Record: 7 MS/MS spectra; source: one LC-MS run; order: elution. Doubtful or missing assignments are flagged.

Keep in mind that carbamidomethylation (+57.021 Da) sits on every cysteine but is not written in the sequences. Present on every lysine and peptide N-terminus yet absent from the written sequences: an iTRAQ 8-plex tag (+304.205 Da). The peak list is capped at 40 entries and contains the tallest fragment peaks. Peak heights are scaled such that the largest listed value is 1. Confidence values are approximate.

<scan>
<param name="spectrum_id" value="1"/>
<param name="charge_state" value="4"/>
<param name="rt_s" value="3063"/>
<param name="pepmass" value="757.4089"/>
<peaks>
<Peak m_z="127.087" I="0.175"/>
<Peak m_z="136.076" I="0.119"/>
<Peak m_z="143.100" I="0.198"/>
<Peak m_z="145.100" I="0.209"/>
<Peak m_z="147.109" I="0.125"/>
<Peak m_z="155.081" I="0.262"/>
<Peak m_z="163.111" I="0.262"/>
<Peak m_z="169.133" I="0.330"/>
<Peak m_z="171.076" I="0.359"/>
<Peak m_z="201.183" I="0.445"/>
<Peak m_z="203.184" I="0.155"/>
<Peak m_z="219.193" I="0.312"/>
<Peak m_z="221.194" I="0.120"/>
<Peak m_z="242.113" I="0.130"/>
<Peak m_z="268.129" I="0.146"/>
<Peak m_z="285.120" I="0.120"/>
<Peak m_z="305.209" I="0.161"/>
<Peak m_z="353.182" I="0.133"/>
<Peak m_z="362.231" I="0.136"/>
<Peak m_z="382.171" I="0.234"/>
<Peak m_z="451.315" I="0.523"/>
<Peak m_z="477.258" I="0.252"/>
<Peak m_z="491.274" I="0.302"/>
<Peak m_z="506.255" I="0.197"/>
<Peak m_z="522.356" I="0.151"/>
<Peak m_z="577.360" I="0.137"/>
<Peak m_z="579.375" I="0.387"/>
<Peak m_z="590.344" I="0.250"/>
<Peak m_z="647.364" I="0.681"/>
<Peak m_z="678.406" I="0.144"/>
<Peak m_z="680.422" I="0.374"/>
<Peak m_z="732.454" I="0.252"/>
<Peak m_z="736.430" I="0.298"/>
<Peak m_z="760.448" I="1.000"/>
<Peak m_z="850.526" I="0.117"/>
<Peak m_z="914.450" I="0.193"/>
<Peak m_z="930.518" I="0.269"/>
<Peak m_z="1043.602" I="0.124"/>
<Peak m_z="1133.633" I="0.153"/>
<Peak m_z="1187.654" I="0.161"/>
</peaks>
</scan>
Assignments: 451.315 (y1 +K) | 522.356 (y2 +A) | 579.375 (y3 +G) | 680.422 (y4 +T) | 850.526 (y6 +GL) | 362.231 (b1 +G) | 491.274 (b2 +E) | 590.344 (b3 +V) | 647.364 (b4 +G) | 760.448 (b5 +L) | 930.518 (b7 +P[+15.9949]G) | 1043.602 (b8 +L) | 1187.654 (b10 +SG) | 732.454 (a5) | 127.087 (internal GP-CO) | 155.081 (internal GP) | 171.076 (internal P[+15.9949]G) | 242.113 (internal SGP) | 268.129 (internal GPP[+15.9949]) | 285.120 (internal P[+15.9949]GN) | 382.171 (internal PP[+15.9949]GN) | 305.209 (whole tag)
Putative IDs:
  GEVGLP[+15.9949]GLSGPVGPP[+15.9949]GNP[+15.9949]GANGLTGAK: 0.60

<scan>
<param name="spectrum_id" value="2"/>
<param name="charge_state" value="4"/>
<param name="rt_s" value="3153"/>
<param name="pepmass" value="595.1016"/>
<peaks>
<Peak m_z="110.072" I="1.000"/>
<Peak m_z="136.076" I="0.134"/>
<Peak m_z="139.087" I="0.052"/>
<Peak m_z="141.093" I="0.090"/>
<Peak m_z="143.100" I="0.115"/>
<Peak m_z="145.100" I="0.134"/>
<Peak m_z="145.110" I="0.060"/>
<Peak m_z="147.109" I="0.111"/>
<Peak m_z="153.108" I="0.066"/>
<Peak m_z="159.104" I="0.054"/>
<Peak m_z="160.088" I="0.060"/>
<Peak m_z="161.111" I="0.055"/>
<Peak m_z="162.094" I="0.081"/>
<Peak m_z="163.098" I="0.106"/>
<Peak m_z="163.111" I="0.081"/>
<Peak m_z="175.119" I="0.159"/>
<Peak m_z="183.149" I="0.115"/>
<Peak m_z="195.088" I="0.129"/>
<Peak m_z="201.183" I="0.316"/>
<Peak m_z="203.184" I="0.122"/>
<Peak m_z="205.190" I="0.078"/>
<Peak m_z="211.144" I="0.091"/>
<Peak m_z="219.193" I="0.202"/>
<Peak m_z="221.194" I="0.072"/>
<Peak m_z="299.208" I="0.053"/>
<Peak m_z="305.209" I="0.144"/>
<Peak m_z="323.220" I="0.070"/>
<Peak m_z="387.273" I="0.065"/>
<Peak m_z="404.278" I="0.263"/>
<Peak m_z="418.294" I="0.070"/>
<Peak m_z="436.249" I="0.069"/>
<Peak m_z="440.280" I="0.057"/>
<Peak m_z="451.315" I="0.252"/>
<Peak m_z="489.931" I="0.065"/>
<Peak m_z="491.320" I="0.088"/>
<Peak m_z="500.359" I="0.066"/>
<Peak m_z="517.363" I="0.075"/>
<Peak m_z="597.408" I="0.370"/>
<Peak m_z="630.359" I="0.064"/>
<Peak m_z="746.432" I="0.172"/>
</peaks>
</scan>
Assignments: 175.119 (y1 +R) | 387.273 (y3 +LV) | 500.359 (y4 +L) | 597.408 (y5 +P) | 299.208 (y5 2+) | 404.278 (b1 +V) | 517.363 (b2 +I) | 746.432 (b4 +ND) | 183.149 (internal PI-CO) | 195.088 (internal HG) | 211.144 (internal PI) | 110.072 (H immonium)
Putative IDs:
  VINDPIHGHIELHPLLVR as its M+1 isotope: 0.90
Molecular formula: C102[13C]7H178N31[15N]O27
Explained intensity: 47%
Source protein: Deoxynucleoside triphosphate triphosphohydrolase SAMHD1 (SAMHD1, Q9Y3Z3)
Order taken from the database: N3-D4, P5-H13, L16-V17

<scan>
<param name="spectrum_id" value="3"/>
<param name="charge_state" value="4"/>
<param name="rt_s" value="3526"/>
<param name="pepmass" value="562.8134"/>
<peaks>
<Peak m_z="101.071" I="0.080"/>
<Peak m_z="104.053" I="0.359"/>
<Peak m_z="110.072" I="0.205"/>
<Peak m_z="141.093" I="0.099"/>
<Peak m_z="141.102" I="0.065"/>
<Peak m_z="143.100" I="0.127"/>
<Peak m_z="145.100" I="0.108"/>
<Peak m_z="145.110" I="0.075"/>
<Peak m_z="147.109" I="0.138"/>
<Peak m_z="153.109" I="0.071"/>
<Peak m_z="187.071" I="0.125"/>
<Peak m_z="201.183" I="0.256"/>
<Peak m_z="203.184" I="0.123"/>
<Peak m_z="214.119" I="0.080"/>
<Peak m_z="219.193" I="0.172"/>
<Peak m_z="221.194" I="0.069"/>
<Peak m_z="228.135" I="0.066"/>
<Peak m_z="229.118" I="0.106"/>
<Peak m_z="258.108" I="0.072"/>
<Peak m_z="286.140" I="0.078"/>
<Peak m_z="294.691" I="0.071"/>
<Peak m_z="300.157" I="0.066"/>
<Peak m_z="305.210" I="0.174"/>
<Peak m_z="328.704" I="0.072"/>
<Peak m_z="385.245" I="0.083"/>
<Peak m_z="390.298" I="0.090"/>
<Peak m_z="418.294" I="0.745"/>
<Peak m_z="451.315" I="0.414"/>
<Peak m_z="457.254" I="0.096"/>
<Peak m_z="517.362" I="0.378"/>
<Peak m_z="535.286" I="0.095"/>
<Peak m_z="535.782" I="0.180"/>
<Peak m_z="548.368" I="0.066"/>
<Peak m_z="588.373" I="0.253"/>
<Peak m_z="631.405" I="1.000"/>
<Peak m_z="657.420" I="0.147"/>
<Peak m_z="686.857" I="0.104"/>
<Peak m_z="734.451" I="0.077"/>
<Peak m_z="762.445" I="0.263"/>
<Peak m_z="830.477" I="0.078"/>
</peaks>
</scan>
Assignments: 451.315 (y1 +K) | 588.373 (y2 +H) | 294.691 (y2 2+) | 830.477 (y4 +NQ) | 686.857 (y9 2+) | 418.294 (b1 +L) | 517.362 (b2 +V) | 631.405 (b3 +N) | 762.445 (b4 +M) | 535.286 (y6-H2O 2+) | 535.782 (y6-NH3 2+) | 390.298 (a1) | 734.451 (a4) | 187.071 (internal DA) | 214.119 (internal VN) | 228.135 (internal VQ) | 229.118 (internal LD) | 258.108 (internal QE) | 286.140 (internal DAV) | 300.157 (internal LDA) | 101.071 (Q immonium) | 104.053 (M immonium) | 110.072 (H immonium) | 305.210 (whole tag)
Putative IDs:
  LVNMLDAVQENQHK as its M+1 isotope: 0.99
Molecular formula: C83[13C]14H163N27[15N]2O29S
Explained intensity: 74%
Source protein: Caveolae-associated protein 2 (CAVIN2, O95810)
Order taken from the database: D6-E10, N11-Q12

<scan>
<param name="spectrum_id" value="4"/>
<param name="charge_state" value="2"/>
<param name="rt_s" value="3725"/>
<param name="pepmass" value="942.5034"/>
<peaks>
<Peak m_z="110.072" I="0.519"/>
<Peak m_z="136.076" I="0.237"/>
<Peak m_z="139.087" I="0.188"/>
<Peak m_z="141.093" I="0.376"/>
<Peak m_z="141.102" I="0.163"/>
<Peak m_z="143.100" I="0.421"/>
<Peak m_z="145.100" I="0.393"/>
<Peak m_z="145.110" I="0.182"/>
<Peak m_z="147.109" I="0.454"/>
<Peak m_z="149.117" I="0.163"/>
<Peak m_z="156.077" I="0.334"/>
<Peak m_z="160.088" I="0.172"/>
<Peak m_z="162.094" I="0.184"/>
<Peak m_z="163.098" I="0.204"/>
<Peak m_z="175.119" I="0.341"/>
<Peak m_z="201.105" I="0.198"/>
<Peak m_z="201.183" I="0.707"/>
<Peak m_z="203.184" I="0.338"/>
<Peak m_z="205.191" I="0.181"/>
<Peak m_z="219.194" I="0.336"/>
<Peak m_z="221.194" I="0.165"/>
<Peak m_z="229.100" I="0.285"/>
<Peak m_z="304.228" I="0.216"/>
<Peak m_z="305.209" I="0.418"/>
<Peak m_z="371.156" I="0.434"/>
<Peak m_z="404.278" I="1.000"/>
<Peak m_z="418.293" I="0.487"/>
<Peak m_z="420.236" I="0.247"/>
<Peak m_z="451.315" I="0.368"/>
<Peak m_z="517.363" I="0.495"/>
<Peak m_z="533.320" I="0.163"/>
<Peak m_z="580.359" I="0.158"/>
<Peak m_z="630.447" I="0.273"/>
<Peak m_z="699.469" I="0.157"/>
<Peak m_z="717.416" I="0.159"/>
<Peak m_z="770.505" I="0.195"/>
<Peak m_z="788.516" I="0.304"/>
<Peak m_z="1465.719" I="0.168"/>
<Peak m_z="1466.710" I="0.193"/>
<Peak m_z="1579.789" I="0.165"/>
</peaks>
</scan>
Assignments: 175.119 (y1 +R) | 717.416 (y6) | 1465.719 (y13) | 418.293 (b1 +I) | 1466.710 (y13 M+1)
Putative IDs:
  IGCLTSETFQGLPR as its M+1 isotope: 0.50
  IQNGALNCEEK: 0.20
The evidence is split between these peptides.

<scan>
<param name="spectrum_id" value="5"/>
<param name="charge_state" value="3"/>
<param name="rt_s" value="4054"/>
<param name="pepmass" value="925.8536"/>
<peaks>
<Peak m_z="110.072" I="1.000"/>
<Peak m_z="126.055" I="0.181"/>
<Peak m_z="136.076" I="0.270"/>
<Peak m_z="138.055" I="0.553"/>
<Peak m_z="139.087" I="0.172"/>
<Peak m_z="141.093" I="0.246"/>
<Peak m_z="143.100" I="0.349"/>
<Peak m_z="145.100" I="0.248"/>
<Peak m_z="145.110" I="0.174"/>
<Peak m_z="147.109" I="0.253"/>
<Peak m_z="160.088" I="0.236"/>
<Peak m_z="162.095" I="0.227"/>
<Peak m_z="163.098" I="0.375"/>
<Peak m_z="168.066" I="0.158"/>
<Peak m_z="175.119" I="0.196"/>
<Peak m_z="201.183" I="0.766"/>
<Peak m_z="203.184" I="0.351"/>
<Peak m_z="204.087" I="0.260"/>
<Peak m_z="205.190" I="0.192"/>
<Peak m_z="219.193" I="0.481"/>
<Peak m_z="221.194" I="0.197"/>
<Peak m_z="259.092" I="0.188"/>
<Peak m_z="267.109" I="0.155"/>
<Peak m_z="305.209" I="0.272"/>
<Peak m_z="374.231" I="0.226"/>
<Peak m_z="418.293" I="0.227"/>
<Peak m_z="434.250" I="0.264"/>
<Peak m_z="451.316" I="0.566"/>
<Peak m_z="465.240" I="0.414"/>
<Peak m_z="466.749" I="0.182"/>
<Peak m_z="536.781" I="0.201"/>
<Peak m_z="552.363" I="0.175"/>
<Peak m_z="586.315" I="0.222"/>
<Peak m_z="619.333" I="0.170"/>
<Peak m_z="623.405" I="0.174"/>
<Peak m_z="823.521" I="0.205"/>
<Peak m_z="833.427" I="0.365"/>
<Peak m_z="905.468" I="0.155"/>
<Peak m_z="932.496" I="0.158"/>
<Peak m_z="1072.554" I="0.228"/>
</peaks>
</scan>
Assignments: 451.316 (y1 +K) | 552.363 (y2 +T) | 623.405 (y3 +A) | 823.521 (y5 +SL) | 434.250 (b1 +E) | 619.333 (b3 +GQ) | 833.427 (b5 +VD) | 932.496 (b6 +V) | 1072.554 (b8-H2O) | 110.072 (H immonium) | 305.209 (whole tag)
Putative IDs:
  EGQVDVASVLLEAGAAHSLATK as its M+1 isotope: 0.90
Molecular formula: C107[13C]14H204N32[15N]2O39
Explained intensity: 31%
Source protein: Ankyrin-2 (ANK2, Q01484)
Order taken from the database: G2-Q3, V4-D5, A7-H17, S18-L19

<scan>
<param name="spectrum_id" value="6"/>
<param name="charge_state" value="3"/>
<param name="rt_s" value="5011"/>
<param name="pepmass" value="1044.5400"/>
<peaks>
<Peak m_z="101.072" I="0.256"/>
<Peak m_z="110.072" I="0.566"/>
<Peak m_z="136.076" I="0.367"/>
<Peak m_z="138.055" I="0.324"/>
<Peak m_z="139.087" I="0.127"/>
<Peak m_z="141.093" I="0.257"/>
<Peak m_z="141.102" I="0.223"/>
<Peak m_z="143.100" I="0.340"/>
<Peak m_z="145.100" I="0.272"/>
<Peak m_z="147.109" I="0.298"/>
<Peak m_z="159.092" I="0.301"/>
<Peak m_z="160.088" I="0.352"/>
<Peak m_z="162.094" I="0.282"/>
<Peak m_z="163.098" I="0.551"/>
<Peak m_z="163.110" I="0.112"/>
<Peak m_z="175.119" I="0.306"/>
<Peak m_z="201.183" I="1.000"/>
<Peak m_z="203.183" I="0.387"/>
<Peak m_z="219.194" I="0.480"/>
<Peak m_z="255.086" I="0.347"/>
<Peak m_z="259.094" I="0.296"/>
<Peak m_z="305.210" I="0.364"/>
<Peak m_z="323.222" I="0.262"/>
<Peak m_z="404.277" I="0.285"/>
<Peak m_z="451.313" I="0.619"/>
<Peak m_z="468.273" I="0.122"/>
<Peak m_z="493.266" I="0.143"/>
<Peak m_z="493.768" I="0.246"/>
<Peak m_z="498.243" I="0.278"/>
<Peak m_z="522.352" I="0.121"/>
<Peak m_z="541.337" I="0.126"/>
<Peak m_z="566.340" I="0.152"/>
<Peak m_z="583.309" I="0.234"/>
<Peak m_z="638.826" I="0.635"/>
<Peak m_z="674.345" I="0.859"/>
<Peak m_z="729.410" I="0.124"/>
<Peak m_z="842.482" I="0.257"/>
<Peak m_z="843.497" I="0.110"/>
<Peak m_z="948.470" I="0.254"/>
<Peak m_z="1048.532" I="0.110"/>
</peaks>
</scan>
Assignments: 451.313 (y1 +K) | 566.340 (y2 +D) | 729.410 (y3 +Y) | 842.482 (y4 +L) | 404.277 (b1 +V) | 541.337 (b2 +H) | 493.266 (b6 2+) | 638.826 (b8 2+ +YQ) | 674.345 (b9 2+ +A) | 101.072 (Q immonium) | 110.072 (H immonium) | 136.076 (Y immonium) | 159.092 (W immonium) | 305.210 (whole tag) | 493.768 (b6 2+ M+1)
Putative IDs:
  VHTVEDYQAIVDAEWN[+0.9840]ILYDK as its M+1 isotope: 0.70
  VHTVEDYQAIVDAEWNILYDK as its M+2 isotope: 0.20
The 1 Da shift has two readings: isotope or deamidation.
Source protein: T-complex protein 1 subunit eta (CCT7, Q99832)

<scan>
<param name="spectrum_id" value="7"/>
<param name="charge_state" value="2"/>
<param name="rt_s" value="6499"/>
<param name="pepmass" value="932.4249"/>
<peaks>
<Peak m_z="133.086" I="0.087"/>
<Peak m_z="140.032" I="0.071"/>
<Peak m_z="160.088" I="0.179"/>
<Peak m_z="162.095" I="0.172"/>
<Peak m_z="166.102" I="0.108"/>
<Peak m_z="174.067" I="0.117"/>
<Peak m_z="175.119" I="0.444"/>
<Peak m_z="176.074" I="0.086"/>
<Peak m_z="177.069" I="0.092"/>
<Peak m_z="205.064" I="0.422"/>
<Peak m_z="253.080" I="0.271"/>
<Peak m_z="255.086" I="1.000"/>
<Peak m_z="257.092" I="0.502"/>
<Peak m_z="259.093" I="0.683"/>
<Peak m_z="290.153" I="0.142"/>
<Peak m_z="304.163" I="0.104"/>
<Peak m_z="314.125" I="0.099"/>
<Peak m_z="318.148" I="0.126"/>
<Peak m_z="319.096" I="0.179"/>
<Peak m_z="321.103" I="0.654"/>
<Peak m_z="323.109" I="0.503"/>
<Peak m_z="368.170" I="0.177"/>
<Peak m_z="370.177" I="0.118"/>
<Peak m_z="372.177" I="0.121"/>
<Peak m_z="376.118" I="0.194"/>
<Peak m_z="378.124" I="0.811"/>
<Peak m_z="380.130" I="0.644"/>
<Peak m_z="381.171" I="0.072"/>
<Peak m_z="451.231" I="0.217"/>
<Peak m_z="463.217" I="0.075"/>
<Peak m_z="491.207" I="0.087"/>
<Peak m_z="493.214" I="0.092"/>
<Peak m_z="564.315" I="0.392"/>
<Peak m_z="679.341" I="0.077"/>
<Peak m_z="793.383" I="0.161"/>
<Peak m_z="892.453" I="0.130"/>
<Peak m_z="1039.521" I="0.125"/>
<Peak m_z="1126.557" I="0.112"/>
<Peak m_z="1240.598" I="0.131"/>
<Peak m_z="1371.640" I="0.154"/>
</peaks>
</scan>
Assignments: 175.119 (y1 +R) | 493.214 (y4 +NM[+15.9949]G) | 679.341 (b3 +ENM) | 892.453 (b5 +GR) | 1039.521 (b6 +F) | 1240.598 (b9 +GSG) | 1371.640 (b10 +M)
Putative IDs:
  ENMGRFGSGMNM[+15.9949]GR: 0.70

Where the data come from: The sample was taken from Homo sapiens. Conditions of this sample: material: uterosacral ligament connective tissue. The protease used was trypsin. Analysis was carried out on Q Exactive.